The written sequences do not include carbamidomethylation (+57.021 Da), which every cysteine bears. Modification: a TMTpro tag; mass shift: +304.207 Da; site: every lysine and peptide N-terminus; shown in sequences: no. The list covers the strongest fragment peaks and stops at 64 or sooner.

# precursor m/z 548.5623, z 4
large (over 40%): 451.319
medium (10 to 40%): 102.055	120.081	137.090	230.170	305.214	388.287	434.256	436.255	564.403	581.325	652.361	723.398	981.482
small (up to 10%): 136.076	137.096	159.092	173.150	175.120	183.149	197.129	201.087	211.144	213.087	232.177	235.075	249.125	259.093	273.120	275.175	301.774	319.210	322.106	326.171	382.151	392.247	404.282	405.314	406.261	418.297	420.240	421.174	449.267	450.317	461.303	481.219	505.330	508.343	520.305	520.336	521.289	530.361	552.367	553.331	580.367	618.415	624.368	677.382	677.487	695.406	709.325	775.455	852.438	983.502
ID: EFAAEEISSM[Oxidation]VLIK
Match probability: 99%
PTMs: oxidation on M10
Formula: C86[13C]14H165N17[15N]4O30S
Calculated mass: 2190.2103 Da
Error: +4.5 ppm
Intensity explained: 58%
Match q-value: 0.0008
Observed mass: 2190.220 Da
Labelled peaks: E immonium (102.055) | F immonium (120.081) | int. AE (201.087) | int. SM[Oxidation] (235.075) | int. EE (259.093) | intact tag (305.214) | int. SSM[Oxidation] (322.106) | a1+ (406.261) | int. SSM[Oxidation]V (421.174) | b1+ (434.256) | y1+ (451.319) | a2+ (553.331) | y2+ (564.403) | b2+ (581.325) | a3+ (624.368) | b3+ (652.361) | y3+ (677.487) | a4+ (695.406) | b4+ (723.398) | b5+ (852.438) | b6+ (981.482)

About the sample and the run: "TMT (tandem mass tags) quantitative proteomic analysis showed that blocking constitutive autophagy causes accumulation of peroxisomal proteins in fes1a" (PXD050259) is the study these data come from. Sample from Arabidopsis thaliana. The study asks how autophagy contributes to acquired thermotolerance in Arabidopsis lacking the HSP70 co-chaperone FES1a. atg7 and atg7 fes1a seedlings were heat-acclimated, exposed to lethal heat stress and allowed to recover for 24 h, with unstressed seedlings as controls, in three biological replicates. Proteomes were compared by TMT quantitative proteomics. Sample conditions: material: seedlings; medium: MS solid medium. The proteins were cleaved with trypsin. The instrument in this experiment was Q Exactive HF; ions were fragmented by HCD.